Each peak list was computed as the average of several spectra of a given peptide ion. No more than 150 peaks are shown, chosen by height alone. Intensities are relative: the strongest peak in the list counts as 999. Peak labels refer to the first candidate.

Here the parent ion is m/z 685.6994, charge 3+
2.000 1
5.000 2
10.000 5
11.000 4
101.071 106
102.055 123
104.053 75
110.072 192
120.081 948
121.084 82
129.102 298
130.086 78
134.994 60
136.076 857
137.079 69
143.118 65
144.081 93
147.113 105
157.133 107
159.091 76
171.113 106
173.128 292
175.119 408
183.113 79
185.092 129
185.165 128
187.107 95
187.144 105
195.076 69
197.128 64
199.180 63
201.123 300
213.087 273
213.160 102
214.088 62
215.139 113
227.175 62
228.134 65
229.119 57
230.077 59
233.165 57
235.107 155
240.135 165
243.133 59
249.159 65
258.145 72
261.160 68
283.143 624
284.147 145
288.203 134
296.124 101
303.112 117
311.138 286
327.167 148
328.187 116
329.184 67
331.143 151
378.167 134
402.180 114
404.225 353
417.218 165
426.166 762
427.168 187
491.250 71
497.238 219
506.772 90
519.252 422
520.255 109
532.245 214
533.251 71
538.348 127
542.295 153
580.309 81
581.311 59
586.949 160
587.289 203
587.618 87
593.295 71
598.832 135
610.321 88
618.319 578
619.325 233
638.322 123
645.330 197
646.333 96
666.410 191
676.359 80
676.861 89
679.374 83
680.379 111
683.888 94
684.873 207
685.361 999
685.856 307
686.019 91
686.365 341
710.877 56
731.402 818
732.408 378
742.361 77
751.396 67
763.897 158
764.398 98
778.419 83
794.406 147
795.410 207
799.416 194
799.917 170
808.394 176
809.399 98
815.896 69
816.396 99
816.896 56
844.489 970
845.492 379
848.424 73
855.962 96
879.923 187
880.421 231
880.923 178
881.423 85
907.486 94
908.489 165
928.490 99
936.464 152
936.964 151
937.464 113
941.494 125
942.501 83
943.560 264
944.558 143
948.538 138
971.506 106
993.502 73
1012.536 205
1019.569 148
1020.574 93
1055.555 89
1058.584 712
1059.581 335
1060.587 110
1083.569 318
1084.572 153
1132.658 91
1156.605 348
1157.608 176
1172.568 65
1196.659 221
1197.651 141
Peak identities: 175.119 y1, 288.203 y2, 538.348 y4, 666.410 y6, 941.494 y8, 1012.536 y9, 506.772 y9++, 1083.569 y10, 542.295 y10++, 1196.659 y11, 598.832 y11++, 683.888 y13++, 763.897 y14++, 799.416 y15++, 855.962 y16++, 971.506 y19++, 201.123 b2, 258.145 b3, 261.160 y4-NH3++, 948.538 y9-CH4SO, 1019.569 y10-CH4SO, 1132.658 y11-CH4SO, 183.113 b2-H2O, 240.135 b3-H2O, 327.167 b4-H2O, 742.361 b8-H2O, 173.128 a2, 303.112 internal AC(cam)A, 329.184 internal GSLA, 331.143 internal C(cam)AV, 402.180 internal AC(cam)AV, 101.071 immonium Q, 104.053 immonium M, 110.072 immonium H, 764.398 y14++ 13C, 799.917 y15++ 13C, 942.501 y8 13C, 1020.574 y10-CH4SO 13C, 1084.572 y10 13C, 1197.651 y11 13C
Assignment: LSGSLAC(cam)AVIAAM(ox)QGAHIIR - very strong
Theoretical neutral mass: 2054.0765 Da; Share of listed intensity explained: 22%; Cleavages seen: 15 of 19; Source protein: Dihydropteroate synthase (folP, P0AC13); Protein's organism: Escherichia coli; Order taken from the database: A8-V9, M13-Q14, G15-A16, H17-I18

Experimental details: Organism of origin: Escherichia coli. How were the ions fragmented? By HCD.